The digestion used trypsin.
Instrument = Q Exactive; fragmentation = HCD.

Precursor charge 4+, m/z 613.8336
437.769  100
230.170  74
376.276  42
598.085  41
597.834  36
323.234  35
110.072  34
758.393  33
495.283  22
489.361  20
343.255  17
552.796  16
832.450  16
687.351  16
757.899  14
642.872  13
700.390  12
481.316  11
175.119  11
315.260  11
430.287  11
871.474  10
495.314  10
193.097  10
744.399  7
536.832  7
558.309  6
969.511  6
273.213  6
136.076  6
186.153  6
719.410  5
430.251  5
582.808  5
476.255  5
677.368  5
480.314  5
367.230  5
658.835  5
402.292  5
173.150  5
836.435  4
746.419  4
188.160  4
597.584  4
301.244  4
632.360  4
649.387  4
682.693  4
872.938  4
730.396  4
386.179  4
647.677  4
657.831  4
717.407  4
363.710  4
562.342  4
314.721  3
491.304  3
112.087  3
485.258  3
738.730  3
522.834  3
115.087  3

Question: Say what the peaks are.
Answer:
376.276  y1 +K[+229.1629]
489.361  y2 +I
323.234  y3++ +R
437.769  y6++ +GGD
495.283  y7++ +D
552.796  y8++ +D
658.835  y10++ +PD
343.255  b1 +[+229.1629]-L
430.287  b2 +S
632.360  b3 +W[+15.9949]
495.314  b4++ +K[+229.1629]
314.721  y3-NH3++
315.260  a1
402.292  a2
597.834  precursor-CH4SO++++
386.179  internal GGDR
112.087  immonium R-NH3
230.170  intact tag
598.085  precursor-CH4SO++++ isotope

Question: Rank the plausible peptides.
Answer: [+229.1629]-LSW[+15.9949]K[+229.1629]M[+15.9949]PDDDGGDRIK[+229.1629]
Reliability: good, 90%
Other contenders: none in contention

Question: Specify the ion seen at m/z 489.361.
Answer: The peak at m/z 489.361 belongs to y2, i.e. the last 2 residues (IK), charge 1+.

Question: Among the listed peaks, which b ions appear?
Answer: b1, b2, b3 and b4.

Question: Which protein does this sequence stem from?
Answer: Titin (Ttn, A2ASS6), residues 17719 to 17733.